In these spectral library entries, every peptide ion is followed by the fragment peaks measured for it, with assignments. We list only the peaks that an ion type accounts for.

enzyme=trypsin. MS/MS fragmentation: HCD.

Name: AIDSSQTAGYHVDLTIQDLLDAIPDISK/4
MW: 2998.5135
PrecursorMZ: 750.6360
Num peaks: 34
157.132 33 a2+
185.127 14 b2+
201.122 8 int IS
213.086 10 int PD
229.117 11 int ID
234.144 9 y2+
242.148 4 int IQ
244.091 22 int QD
300.154 17 b3+
326.169 12 int IPD
347.227 9 y3+
357.176 18 int IQD
387.184 3 b4+
413.203 6 int PDIS
458.223 6 int TIQD
462.253 4 y4+
559.307 100 y5+
672.392 25 y6+
685.318 5 b7-H2O+
703.322 5 b7+
729.836 3 b14++
743.429 24 y7+
771.364 16 b15-H2O++
780.371 10 b15++
827.899 5 b16-H2O++
840.434 4 y8-H2O+
858.454 71 y8+
949.446 6 b18-H2O++
958.455 25 b18++
971.538 32 y9+
1084.625 4 y10+
1199.645 9 y11+
1458.688 6 b14+
1559.728 3 b15+
Assignment confidence: very strong, 99%

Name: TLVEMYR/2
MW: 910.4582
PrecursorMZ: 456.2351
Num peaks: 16
86.096 17 L/I immonium
136.075 16 Y immonium
175.118 13 y1+
185.164 6 int LV-CO
187.143 100 a2+
201.122 7 int VE-CO
213.159 3 int LV
215.138 30 b2+
229.116 5 int VE
321.156 7 y2-NH3+
338.183 4 y2+
447.234 3 parent-H2O++
452.190 4 y3-NH3+
469.219 17 y3+
598.264 36 y4+
697.331 85 y5+
Assignment confidence: very strong, 99%

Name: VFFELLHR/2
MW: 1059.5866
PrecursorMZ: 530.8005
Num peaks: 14
84.043 8 E-H2O immonium
86.095 40 L/I immonium
120.080 52 F immonium
175.118 27 y1+
219.148 64 a2+
247.144 30 b2+
312.176 9 y2+
407.727 20 y6++
425.263 12 y3+
481.268 20 y7++
538.344 23 y4+
667.389 42 y5+
814.458 100 y6+
961.507 22 y7+
Assignment confidence: very strong, 99%

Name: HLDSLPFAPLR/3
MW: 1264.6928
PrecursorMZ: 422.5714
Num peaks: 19
110.070 20 H immonium
120.080 21 F immonium
175.118 34 y1+
193.132 18 y3++
223.154 21 a2+
251.149 34 b2+
348.172 25 b3-H2O+
350.717 16 y6++
366.175 26 b3+
368.229 24 y3-NH3+
385.257 76 y3+
435.205 25 b4-H2O+
453.211 44 b4+
456.293 88 y4+
538.296 16 a5+
548.281 52 b5-H2O+
566.296 64 b5+
603.359 100 y5+
700.419 66 y6+
Assignment confidence: very strong, 99%

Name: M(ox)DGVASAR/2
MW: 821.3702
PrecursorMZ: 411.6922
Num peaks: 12
72.080 12 V immonium
112.087 21 R-NH3 immonium
158.091 14 y1-NH3+
175.118 82 y1+
263.068 26 b2+
320.088 22 b3+
333.187 32 y3+
403.183 11 parent-NH3++
404.224 100 y4+
503.288 24 y5+
560.313 63 y6+
675.342 23 y7+
Assignment confidence: very strong, 99%